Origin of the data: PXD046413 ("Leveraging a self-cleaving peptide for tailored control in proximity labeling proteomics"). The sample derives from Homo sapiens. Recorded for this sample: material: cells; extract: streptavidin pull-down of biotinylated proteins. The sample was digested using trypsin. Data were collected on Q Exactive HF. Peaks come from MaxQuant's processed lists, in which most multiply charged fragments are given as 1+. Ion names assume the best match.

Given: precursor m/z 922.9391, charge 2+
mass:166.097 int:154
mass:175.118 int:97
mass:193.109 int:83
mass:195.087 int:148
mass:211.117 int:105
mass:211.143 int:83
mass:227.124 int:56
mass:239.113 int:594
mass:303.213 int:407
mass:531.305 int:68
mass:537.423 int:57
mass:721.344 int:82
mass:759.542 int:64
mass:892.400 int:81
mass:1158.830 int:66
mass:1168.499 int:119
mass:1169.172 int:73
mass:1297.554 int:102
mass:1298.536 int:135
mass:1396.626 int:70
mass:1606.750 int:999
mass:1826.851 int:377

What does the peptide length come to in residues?
Its length is 15 residues.

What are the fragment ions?
| m/z | ion |
|---|---|
| 175.118 | y1 |
| 303.213 | y2 |
| 892.400 | y7 |
| 1168.499 | y9 |
| 1297.554 | y10 |
| 1396.626 | y11 |
| 1606.750 | y13 |
| 239.113 | b2 |
| 211.117 | a2 |
| 211.143 | internal PL |

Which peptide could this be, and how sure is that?
HTPLVEFEEEESDKR - confident

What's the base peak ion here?
Ion: y13. m/z: 1606.750. Corresponds to the last 13 residues (PLVEFEEEESDKR), charge 1+.

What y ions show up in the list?
y1, y2, y7, y9, y10, y11 and y13.

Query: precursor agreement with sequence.
Error +2.6 ppm vs. calculated m/z 922.9367.

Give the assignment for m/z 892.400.
m/z 892.400 is assigned as y7, that is, the last 7 residues (EEESDKR), charge 1+.